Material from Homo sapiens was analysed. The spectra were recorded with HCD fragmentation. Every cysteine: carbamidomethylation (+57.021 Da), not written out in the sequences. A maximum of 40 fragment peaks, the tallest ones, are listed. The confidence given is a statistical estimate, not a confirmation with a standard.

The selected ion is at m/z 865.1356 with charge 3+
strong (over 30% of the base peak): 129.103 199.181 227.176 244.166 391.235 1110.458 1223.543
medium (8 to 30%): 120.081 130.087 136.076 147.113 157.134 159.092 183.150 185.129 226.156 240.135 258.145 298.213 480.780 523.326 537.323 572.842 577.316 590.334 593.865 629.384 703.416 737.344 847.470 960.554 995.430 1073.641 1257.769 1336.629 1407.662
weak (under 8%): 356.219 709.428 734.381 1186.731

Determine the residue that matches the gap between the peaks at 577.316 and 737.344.
The peaks are 160.028 apart, matching cysteine (C) with carbamidomethylation with residue mass 160.031.

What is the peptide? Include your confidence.
LIEKPAGPPGILALLDEECWFPK, probability 0.99

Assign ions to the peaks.
120.081: imm(F)
129.103: y1-H2O
130.087: y1-NH3
147.113: y1
157.134: internal LA-CO
159.092: imm(W)
185.129: internal LA
199.181: a2
226.156: y2-H2O
227.176: b2
240.135: internal EK-H2O
244.166: y2
258.145: internal EK
298.213: internal ILA
356.219: b3
391.235: y3
480.780: b10²⁺
537.323: b11²⁺
577.316: y4
593.865: b12²⁺
629.384: b13²⁺
709.428: b7
737.344: y5
960.554: b10
995.430: y7
1073.641: b11
1110.458: y8
1186.731: b12
1223.543: y9
1257.769: b13
1336.629: y10
1407.662: y11

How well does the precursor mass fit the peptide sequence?
Compared with the calculated m/z (865.1293), the error amounts to +7.2 ppm.